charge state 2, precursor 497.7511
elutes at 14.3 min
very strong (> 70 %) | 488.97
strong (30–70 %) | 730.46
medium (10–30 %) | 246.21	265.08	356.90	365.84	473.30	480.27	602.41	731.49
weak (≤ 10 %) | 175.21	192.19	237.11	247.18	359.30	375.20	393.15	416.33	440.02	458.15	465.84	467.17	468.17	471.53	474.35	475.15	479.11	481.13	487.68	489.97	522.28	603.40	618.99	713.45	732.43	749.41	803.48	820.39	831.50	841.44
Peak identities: 175.21 (y1), 237.11 (a2 or y4++), 246.21 (y2), 265.08 (b2), 356.90 (y6-H2O++), 359.30 (y3), 365.84 (y6++), 375.20 (b3-H2O), 393.15 (b3), 416.33 (y7++), 473.30 (y4), 474.35 (y4 isotope), 488.97 (parent-H2O++), 522.28 (b4), 602.41 (y5), 603.40 (y5 isotope), 713.45 (y6-NH3), 730.46 (y6), 731.49 (y6 isotope), 749.41 (b6), 820.39 (b7), 831.50 (y7)
Proposed sequence: YTQENIAR (secure)
Monoisotopic mass: 993.4880 Da; Mass error: -0.3 ppm; Explained intensity: 82%; Residues whose order the peaks leave open: none

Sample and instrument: The origin of the sample is Magallana gigas. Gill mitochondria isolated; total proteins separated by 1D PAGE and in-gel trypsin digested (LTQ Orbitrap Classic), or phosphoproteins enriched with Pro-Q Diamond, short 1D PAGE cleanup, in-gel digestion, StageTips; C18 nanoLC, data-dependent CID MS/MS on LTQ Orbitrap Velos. Conditions of this sample: material: gill mitochondria. Cleavage enzyme: trypsin. Note that fragmentation was by CID. Fragment m/z values are accurate only to about 0.5.